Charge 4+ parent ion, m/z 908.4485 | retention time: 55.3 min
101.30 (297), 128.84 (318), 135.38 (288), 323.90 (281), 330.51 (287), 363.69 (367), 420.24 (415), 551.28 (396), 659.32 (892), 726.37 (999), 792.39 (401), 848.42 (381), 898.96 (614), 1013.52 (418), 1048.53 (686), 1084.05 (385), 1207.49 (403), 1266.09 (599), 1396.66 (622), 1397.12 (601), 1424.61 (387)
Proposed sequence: RLGFDHIFDTDFAADLTIMEEGSEFLDRLTR
Estimated confidence: probable
Modified residues: none
Elemental formula: C161H244N42O52S
Error: +5.2 ppm
Intensity explained: 57%
Cleavages seen: 8 of 30
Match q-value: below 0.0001
Source protein: NADH:ubiquinone oxidoreductase (C3Y92_00840, A0A4V0YQC9)
Location: 265-295
Measured neutral mass: 3629.765 Da
Ions assigned: 363.69 is b(6) 2+, 420.24 is b(7) 2+, 551.28 is b(9) 2+, 659.32 is b(11) 2+, 726.37 is b(6), 848.42 is y(14) 2+, 898.96 is y(15) 2+, 1048.53 is y(18) 2+, 1084.05 is y(19) 2+, 1396.66 is y(24) 2+

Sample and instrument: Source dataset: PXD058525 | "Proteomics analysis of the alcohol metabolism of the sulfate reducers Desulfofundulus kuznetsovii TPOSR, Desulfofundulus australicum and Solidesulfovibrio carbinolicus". The sample: material: cells; genotype: wild type; treatment: electron donor: ethanol; dose: 20 mM; medium: sulfate basal medium with cobalt and vitamin B12; time: mid-exponential phase. The protease here was trypsin. Recorded with HCD fragmentation (instrument: Orbitrap Exploris 480).